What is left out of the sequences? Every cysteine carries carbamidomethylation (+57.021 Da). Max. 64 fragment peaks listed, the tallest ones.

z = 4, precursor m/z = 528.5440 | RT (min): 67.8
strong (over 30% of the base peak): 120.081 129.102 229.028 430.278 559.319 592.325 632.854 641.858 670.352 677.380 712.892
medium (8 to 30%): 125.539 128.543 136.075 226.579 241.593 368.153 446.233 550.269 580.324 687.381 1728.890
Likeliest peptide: KQVAEEAARLSVAAQEAARL (prob. 0.90)
Precursor mass error: -1.2 ppm | Share of listed intensity explained: 57% | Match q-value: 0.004
Labelled peaks: 120.081 b(2)-18^2+, 430.278 y(4), 559.319 y(5), 592.325 b(11)^2+, 632.854 b(12)-18^2+, 641.858 b(12)^2+, 670.352 y(6)-17, 677.380 b(13)^2+, 687.381 y(6), 712.892 b(14)^2+

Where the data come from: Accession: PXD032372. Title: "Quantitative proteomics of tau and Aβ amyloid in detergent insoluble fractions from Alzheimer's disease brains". Species sampled: Homo sapiens. Conditions of this sample: material: frontal cortex; clinical group: Alzheimer's disease. Peptides were generated by digestion with Lys-N. Instrument and fragmentation method: Orbitrap Eclipse, HCD.